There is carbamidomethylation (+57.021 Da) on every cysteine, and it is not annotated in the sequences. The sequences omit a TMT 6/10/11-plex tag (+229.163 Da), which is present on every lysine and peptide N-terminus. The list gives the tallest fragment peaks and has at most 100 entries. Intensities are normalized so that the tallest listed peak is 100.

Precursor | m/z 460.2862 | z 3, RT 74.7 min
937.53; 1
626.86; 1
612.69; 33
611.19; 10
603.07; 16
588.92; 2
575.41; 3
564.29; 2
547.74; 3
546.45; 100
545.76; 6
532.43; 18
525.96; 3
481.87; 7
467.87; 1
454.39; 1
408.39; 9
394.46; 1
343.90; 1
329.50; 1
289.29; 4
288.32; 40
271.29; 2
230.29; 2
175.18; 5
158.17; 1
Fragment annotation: y1 175.18; y2 288.32; y4 564.29; y6^2 525.96; b3^2 408.39; b4^2 481.87; b5^2 546.45; b6^2 603.07; y2-17 271.29
Proposed sequence: VKEFELR [99%]
Chemical formula: C58[13C]8H109N13[15N]2O16 | Calculated monoisotopic mass: 1377.8386 Da | Precursor error: -1.3 ppm | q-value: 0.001 | Protein: 60S ribosomal protein L11 (PAPYR_9402, A0ABQ8UFL0) | Taxon: Paratrimastix pyriformis | Precursor neutral mass: 1377.837 Da

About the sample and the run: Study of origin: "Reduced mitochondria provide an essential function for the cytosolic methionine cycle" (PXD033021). The sample material stems from Paratrimastix pyriformis. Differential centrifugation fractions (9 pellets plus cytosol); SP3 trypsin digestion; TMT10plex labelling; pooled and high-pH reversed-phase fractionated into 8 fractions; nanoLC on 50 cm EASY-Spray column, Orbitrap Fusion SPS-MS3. Sample conditions: material: cells; tmt channels: differential centrifugation subcellular fractions (LOPIT). Peptides were produced with trypsin as the protease. Precursors were fragmented using CID; instrument: Orbitrap Fusion. Fragment m/z values are accurate only to about 0.5.